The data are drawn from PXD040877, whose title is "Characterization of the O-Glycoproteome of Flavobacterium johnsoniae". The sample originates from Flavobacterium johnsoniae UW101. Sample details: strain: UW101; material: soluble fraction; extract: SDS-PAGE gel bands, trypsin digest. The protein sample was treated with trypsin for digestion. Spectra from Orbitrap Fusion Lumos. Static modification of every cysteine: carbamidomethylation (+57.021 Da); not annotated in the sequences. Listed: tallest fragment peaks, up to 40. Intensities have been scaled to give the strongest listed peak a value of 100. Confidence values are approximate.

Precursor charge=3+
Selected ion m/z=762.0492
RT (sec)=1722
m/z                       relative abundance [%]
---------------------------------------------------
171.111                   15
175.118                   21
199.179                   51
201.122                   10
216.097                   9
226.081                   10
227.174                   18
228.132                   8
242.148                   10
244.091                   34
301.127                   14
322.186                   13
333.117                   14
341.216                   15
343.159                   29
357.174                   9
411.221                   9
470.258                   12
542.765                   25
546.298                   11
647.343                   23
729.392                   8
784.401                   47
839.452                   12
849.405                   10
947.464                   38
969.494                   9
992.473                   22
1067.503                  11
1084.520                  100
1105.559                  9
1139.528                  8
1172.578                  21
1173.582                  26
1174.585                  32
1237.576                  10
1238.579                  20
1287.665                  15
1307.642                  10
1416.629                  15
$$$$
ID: IINEVVTVNW(+31.99)HYHTSGLNR (confidence 0.85)
Monoisotopic mass: 2283.1396 Da
Precursor error: -6.1 ppm
Explained intensity: 70%
Bonds covered: 10 of 18
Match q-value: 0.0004
Taxon: Flavobacterium johnsoniae
Neutral mass: 2283.126 Da
Order taken from the database: V5-V8, N9-W10, S15-N18
Peaks accounted for:
171.111,GL internal
175.118,y1
199.179,a2
201.122,VT internal
216.097,NE-CO internal
226.081,NE-H2O internal
227.174,b2
228.132,IN internal
244.091,NE internal
301.127,HY internal
333.117,NW(+31.99) internal
341.216,b3
343.159,NEV internal
357.174,INE internal
470.258,b4
542.765,y9(2+)
546.298,y5
647.343,y6
784.401,y7
849.405,y14-H2O(2+)
947.464,y8
1067.503,y9-NH3
1084.520,y9
1416.629,y11